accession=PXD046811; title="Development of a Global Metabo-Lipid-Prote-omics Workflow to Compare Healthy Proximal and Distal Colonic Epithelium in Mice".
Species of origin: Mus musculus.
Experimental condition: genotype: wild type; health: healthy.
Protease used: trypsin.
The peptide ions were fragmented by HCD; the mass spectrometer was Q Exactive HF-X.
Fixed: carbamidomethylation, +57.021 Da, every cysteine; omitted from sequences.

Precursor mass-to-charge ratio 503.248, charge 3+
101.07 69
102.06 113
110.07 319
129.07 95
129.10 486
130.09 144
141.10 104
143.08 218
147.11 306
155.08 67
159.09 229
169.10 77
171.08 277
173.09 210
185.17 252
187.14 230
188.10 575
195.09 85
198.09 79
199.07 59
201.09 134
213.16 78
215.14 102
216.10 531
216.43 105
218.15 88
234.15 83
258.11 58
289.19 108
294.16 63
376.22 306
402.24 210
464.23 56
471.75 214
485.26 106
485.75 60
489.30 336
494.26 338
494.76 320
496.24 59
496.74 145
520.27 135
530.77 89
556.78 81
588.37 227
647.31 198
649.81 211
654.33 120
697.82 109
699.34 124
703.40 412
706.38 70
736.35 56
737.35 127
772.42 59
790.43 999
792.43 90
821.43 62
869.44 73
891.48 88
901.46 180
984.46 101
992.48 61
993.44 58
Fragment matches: 129.10: y1-H2O; 130.09: y1-NH3; 147.11: y1; 187.14: a2; 215.14: b2; 234.15: y2; 402.24: y4; 496.24: b8^2+; 647.31: y11^2+; 697.82: y12^2+; 901.46: y8-H2O
Top hit: LTDCVVM(ox)RDPASK 0.80
Measured neutral mass: 1506.722 Da
Probable second peptide in the scan: NTSDVISAAK, charge 2, m/z 503.26; its peaks: 216.10: b2; 218.15: y2; 289.19: y3; 376.22: y4; 489.30: y5; 588.37: y6; 703.40: y7; 790.43: y8; 891.48: y9